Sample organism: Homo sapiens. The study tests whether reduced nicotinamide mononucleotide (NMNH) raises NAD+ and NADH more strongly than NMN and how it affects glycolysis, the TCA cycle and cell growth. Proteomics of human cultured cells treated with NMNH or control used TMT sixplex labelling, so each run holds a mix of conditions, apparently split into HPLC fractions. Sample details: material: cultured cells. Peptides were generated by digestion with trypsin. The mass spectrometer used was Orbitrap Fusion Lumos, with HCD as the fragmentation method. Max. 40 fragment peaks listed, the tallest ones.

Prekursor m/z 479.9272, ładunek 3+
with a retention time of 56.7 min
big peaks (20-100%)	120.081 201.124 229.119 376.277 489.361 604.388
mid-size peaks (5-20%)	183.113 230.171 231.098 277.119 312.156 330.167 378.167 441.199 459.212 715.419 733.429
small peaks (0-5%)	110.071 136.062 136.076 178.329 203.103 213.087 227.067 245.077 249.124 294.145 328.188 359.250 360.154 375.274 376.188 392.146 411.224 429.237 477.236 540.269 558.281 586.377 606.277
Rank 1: VEVTEFEDIK[+229.1629]
Confidence: 99%
Error: -0.3 ppm; Observed mass: 1436.760 Da; Order taken from the database: V1-E2
Fragment annotation: 376.277 y1 +K[+229.1629] | 489.361 y2 +I | 604.388 y3 +D | 733.429 y4 +E | 229.119 b2 +VE | 328.188 b3 +V | 429.237 b4 +T | 558.281 b5 +E | 359.250 y1-NH3 | 586.377 y3-H2O | 715.419 y4-H2O | 411.224 b4-H2O | 540.269 b5-H2O | 201.124 a2 | 203.103 int. TE-CO | 213.087 int. TE-H2O | 227.067 int. ED-H2O | 231.098 int. TE | 245.077 int. ED | 249.124 int. EF-CO | 277.119 int. EF | 312.156 int. EVT-H2O | 330.167 int. EVT | 360.154 int. TEF-H2O | 378.167 int. TEF | 392.146 int. FED | 459.212 int. EVTE | 477.236 int. VTEF | 120.081 imm(F) | 230.171 whole tag